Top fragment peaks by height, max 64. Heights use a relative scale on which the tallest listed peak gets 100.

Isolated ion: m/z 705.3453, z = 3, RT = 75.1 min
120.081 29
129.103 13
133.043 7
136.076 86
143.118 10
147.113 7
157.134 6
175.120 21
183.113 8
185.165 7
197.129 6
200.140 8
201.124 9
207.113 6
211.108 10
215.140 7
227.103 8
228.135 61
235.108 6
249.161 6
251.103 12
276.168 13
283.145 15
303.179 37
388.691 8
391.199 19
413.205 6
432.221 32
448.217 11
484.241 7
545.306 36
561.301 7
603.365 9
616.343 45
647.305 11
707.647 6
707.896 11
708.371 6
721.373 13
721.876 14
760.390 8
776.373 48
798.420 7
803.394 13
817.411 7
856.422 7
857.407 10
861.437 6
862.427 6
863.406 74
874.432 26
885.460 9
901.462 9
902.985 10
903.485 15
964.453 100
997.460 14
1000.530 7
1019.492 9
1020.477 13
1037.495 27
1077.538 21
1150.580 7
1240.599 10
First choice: LNYPESVAYITSC(+57.02)ALEGAR (99%)
Modified residues: carbamidomethylation on C13 | Theoretical neutral mass: 2113.0150 Da | Intensity explained: 72%
What each peak is:
mz,ion
133.043,immonium C(cam)
136.076,immonium Y
175.120,y1
197.129,int(IT-18)
200.140,a2
207.113,int(AY-28)
211.108,b2-17
215.140,int(IT)
227.103,int(PE)
228.135,b2
235.108,int(AY)
303.179,y3
388.691,y7^2
391.199,b3
413.205,int(PESV)
432.221,y4
484.241,int(PESVA)
545.306,y5
616.343,y6
647.305,int(PESVAY)
776.373,y7
803.394,b7
856.422,b8-18
857.407,b8-17
862.427,y16^2
863.406,y8
874.432,b8
964.453,y9
1019.492,b9-18
1020.477,b9-17
1037.495,b9
1077.538,y10
1150.580,b10
1240.599,y11

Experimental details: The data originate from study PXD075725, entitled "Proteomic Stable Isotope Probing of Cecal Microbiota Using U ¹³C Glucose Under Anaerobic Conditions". Conditions of this sample: organism: mouse cecal microbiota; treatment: 100% U-13C glucose labelling; medium: deoxygenated M9 medium with 0.3 g/L sodium thioglycolate; setting: anaerobic incubation. Proteins were digested with trypsin. Spectra from Orbitrap Fusion Lumos, fragmentation method HCD.